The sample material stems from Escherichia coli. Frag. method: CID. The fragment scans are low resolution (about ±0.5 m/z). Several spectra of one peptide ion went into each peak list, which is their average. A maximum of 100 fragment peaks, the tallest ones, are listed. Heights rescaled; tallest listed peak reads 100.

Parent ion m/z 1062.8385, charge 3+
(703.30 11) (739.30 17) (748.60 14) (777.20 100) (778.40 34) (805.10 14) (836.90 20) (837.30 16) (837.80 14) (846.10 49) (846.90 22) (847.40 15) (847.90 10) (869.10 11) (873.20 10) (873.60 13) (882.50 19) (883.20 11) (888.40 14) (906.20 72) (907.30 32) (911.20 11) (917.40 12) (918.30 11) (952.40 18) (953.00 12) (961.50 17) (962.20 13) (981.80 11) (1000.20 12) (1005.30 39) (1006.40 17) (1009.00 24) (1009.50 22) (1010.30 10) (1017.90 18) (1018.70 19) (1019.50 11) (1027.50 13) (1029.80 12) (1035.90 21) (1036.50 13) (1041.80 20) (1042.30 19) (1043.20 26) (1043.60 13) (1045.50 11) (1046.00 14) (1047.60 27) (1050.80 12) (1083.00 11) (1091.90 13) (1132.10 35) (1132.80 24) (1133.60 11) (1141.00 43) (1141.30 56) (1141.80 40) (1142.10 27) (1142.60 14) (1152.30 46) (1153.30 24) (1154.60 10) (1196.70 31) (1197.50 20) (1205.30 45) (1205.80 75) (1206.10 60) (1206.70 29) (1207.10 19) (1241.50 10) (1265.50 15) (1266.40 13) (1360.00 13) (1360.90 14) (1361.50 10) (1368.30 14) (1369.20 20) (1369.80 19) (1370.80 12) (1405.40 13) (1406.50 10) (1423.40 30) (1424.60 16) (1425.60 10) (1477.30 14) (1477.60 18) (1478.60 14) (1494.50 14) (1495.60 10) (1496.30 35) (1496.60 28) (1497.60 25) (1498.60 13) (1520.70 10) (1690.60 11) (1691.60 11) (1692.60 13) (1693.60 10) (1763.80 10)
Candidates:
1) LIDYGFHAPTM(ox)SFPVAGTLM(ox)VEPTESESK (confident)
Mods: oxidation on M11 and oxidation on M20
Formula: C142H216N32O47S2
Backbone bonds with an ion: 13 of 28
Source protein: Glycine dehydrogenase (decarboxylating) (gcvP, P33195)
Position in protein: 837-865
Order not shown by the fragments: L1-A8, P9-T10, M11-F13, P14-V15, G17-T18, P23-E25, S26-E27
Fragment ions: y7 at 777.20; b7 or y16^2 at 846.10; b16^2 at 882.50; y8 at 906.20; y8 isotope at 907.30; b8 at 917.40; b18^2 at 961.50; y9 at 1005.30; y9 isotope at 1006.40; b19^2 at 1017.90; y19^2 at 1036.50; b21-H2O^2 at 1132.10; b21^2 at 1141.30; y10 at 1152.30; y10 isotope at 1153.30; b22^2 at 1205.80; y11 at 1265.50; y11 isotope at 1266.40; b25^2 at 1369.20; y13 at 1423.40; y13 isotope at 1424.60; b27^2 at 1477.30; y14 at 1494.50; y14 isotope at 1495.60; b13 at 1496.30; b28^2 at 1520.70; y16 at 1690.60; y16 isotope at 1691.60; b15 at 1692.60; b15 isotope at 1693.60; b16 at 1763.80